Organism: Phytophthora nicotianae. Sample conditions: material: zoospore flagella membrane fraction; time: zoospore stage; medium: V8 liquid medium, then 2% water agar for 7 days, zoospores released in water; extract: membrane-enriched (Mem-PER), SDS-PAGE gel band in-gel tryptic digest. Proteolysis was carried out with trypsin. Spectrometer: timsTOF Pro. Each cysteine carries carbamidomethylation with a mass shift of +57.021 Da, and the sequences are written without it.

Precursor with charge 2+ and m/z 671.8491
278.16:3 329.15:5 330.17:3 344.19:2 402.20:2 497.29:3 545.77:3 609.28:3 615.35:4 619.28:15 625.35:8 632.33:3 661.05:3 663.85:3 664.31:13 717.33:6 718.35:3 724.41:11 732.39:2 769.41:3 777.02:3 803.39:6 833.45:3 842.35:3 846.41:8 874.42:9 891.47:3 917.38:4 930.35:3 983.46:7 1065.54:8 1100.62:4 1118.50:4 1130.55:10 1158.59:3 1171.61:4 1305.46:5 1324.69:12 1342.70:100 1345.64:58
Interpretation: VIFHQVPEDMK, probability 99%
Modified residues: none; Calculated monoisotopic mass: 1341.6751 Da; Matched intensity: 50%; Bond coverage: 6 of 10; Measured neutral mass: 1341.684 Da
Matched peaks: 278.16: y2, 497.29: b4, 619.28: y5, 625.35: b5, 718.35: y6, 724.41: b6, 846.41: y7, 983.46: y8, 1065.54: b9, 1130.55: y9, 1342.70: p